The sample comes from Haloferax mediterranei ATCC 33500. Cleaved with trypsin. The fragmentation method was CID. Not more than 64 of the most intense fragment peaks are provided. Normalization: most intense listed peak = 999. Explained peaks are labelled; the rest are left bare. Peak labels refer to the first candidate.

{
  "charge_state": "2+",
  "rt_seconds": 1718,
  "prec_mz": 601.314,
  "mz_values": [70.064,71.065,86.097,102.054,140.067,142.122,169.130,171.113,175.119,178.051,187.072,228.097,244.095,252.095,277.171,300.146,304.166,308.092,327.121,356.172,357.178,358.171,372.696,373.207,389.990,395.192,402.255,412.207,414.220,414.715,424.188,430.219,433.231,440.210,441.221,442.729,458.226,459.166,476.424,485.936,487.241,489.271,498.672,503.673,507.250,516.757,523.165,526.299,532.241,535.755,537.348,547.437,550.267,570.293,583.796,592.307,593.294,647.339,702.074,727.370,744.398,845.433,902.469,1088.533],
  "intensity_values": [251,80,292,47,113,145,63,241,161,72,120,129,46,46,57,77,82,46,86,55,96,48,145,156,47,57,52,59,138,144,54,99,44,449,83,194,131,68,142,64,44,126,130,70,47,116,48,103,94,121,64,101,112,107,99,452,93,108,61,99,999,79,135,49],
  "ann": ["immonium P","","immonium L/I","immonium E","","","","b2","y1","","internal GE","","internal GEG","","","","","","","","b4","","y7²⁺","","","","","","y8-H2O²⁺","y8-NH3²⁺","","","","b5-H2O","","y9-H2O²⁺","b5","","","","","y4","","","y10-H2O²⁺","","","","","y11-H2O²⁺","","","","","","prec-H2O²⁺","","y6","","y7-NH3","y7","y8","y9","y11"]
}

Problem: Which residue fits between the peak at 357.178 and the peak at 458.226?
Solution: The interval measures 101.048 and matches threonine (T), residue mass 101.048.

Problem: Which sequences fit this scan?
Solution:
1. LGEGTPGTSINR [confident, 99%]

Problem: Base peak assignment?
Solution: The ion at m/z 744.398 is y7, corresponding to the last 7 residues (PGTSINR), charge 1+.

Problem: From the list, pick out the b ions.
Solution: b2, b4 and b5.

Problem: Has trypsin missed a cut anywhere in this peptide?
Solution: The peptide contains none.

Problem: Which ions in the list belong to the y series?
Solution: y1, y4, y6, y7, y8, y9 and y11.